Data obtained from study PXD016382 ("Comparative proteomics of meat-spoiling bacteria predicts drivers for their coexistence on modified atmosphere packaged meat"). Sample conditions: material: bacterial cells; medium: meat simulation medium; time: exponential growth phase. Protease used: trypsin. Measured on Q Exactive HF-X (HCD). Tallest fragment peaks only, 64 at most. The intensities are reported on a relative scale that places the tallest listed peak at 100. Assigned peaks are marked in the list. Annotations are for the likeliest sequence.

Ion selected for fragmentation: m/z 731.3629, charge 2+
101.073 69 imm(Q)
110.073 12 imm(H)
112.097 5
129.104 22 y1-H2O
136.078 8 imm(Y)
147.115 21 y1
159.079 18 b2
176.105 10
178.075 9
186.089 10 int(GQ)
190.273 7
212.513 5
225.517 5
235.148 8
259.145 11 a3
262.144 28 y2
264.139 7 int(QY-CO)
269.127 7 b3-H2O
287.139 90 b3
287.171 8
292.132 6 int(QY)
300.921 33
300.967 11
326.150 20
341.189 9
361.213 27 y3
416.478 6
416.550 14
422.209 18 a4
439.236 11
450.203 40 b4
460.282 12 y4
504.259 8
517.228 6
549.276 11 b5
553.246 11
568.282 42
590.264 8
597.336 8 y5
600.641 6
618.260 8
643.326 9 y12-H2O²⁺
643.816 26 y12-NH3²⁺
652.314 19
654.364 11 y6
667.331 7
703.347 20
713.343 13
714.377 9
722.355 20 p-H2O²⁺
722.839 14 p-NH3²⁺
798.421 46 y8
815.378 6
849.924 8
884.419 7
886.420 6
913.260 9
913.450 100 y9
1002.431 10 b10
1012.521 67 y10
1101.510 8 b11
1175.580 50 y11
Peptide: TGQYVDGSGHVVDK (confidence 99%)
Mods: none; Chemical formula: C62H96N18O23; Monoisotopic mass: 1460.6896 Da; Error: +14.8 ppm; Bonds covered: 11 of 13; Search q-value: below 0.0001; Measured neutral mass: 1460.711 Da